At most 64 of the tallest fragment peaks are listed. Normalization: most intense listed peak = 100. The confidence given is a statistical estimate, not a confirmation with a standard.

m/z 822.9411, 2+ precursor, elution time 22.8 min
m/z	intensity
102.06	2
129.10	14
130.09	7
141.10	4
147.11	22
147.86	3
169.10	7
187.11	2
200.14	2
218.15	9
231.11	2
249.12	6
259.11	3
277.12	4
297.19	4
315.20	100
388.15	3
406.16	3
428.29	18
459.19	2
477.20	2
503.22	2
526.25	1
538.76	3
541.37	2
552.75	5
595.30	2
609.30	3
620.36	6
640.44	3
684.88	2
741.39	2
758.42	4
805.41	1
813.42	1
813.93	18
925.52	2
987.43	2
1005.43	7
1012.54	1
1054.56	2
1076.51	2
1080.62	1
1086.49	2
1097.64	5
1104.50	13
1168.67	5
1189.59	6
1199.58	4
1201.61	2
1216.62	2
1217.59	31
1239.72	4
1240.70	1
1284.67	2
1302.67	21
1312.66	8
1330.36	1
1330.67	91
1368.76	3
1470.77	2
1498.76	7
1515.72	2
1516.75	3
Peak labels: [(102.06, "a(1)"), (129.10, "y(1)-H2O"), (130.09, "y(1)-NH3"), (141.10, "int(PA-CO)"), (147.11, "y(1)"), (169.10, "int(PA)"), (200.14, "y(2)-H2O"), (218.15, "y(2)"), (249.12, "a(2)"), (259.11, "b(2)-H2O"), (277.12, "b(2)"), (297.19, "y(3)-H2O"), (315.20, "y(3)"), (388.15, "b(3)-H2O"), (406.16, "b(3)"), (428.29, "y(4)"), (459.19, "b(4)-H2O"), (477.20, "b(4)"), (503.22, "b(9)^2"), (541.37, "y(5)"), (552.75, "b(10)^2"), (609.30, "b(11)^2"), (620.36, "y(12)^2"), (640.44, "y(6)"), (684.88, "y(13)^2"), (758.42, "y(14)^2"), (813.93, "precursor-H2O^2"), (987.43, "b(9)-H2O"), (1005.43, "b(9)"), (1076.51, "a(10)"), (1086.49, "b(10)-H2O"), (1097.64, "y(10)"), (1104.50, "b(10)"), (1168.67, "y(11)"), (1189.59, "a(11)"), (1199.58, "b(11)-H2O"), (1217.59, "b(11)"), (1239.72, "y(12)"), (1302.67, "a(12)"), (1312.66, "b(12)-H2O"), (1330.67, "b(12)"), (1368.76, "y(13)"), (1470.77, "a(14)"), (1498.76, "b(14)")]
Assignment: EFEAAGERDVILPAK - 99%
Calculated mass: 1643.8519 Da; Matched intensity: 92%; Backbone bonds with an ion: 11 of 14; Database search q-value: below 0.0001; Precursor neutral mass: 1643.868 Da; Order taken from the database: G6-D9

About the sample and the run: Species in the dataset: Nitratidesulfovibrio vulgaris str. Hildenborough and Methanococcus maripaludis S2. Sample details: material: whole cells; medium: CCMA medium, anaerobic, 37 °C; time: stationary phase. Enzyme: trypsin. Mass spectrometer: Orbitrap Exploris 480. Fragmentation method: HCD.